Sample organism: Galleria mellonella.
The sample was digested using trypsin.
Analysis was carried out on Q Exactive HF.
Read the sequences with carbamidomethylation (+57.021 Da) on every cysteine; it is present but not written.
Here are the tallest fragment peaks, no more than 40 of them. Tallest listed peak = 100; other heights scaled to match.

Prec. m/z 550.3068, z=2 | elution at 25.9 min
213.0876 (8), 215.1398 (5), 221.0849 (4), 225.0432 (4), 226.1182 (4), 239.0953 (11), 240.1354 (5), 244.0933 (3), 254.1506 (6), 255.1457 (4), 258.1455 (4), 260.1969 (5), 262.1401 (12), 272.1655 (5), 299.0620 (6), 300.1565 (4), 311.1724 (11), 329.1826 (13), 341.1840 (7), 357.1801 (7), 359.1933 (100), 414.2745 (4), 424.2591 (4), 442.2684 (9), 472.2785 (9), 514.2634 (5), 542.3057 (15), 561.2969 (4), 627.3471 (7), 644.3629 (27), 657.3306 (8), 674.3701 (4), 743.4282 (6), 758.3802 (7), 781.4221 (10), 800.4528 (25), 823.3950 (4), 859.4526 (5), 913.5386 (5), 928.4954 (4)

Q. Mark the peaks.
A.
- 262.14: y2
- 359.19: y3
- 472.28: y4
- 644.36: y6
- 743.43: y7
- 800.45: y8
- 913.54: y9
- 300.16: b3
- 357.18: b4
- 341.18: y3-H2O
- 329.18: a4
- 213.09: internal-PD
- 240.14: internal-GVT-H2O
- 258.15: internal-GVT

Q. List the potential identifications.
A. GELGVTAIPDK
Conf.: very strong
Alternatives: nothing close
Likely also present: KGAQEIPGLTDGNVPR, 3+, precursor 551.30. Ions: b5 514.26, y5 542.31, b6 627.35, y6 657.33, y7 758.38, b8 781.42